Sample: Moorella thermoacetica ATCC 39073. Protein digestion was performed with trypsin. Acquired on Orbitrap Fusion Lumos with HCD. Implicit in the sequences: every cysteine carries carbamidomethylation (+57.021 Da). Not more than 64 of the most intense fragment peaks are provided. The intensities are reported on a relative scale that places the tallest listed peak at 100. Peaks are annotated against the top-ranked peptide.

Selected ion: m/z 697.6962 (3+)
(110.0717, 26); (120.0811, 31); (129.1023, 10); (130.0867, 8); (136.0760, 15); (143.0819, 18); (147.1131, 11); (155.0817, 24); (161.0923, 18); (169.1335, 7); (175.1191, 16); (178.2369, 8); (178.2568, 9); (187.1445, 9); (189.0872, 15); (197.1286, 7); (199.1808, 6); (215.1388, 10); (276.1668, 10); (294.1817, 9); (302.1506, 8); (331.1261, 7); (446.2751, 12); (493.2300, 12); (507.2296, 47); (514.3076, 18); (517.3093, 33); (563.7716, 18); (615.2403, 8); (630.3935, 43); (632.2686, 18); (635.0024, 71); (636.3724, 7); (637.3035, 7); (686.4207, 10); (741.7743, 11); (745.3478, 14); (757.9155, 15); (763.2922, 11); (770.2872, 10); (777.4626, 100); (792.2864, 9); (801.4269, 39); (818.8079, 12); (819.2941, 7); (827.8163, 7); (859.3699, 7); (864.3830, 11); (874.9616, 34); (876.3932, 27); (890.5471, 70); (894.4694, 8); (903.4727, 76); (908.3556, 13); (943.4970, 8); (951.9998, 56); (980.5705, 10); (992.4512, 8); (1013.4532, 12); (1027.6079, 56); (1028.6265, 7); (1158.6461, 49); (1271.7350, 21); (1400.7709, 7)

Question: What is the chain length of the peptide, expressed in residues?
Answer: 19 residues in total.

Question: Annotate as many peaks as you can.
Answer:
mz,ion
175.1191,y1 +R
446.2751,y4 +TGL
517.3093,y5 +A
630.3935,y6 +L
777.4626,y7 +F
890.5471,y8 +L
1027.6079,y9 +H
514.3076,y9²⁺
1158.6461,y10 +M
1271.7350,y11 +I
636.3724,y11²⁺
1400.7709,y12 +E
757.9155,y13²⁺ +N
801.4269,y14²⁺ +S
874.9616,y15²⁺ +F
903.4727,y16²⁺ +G
951.9998,y17²⁺ +P
635.0024,y17³⁺
189.0872,b2 +ST
894.4694,y16-H2O²⁺
161.0923,a2
155.0817,PG internal
302.1506,PGF internal
331.1261,SNE internal
632.2686,PGFSNE internal
110.0717,immonium H
120.0811,immonium F

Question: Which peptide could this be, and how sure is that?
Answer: STPGFSNEIMHLFLATGLR - 0.99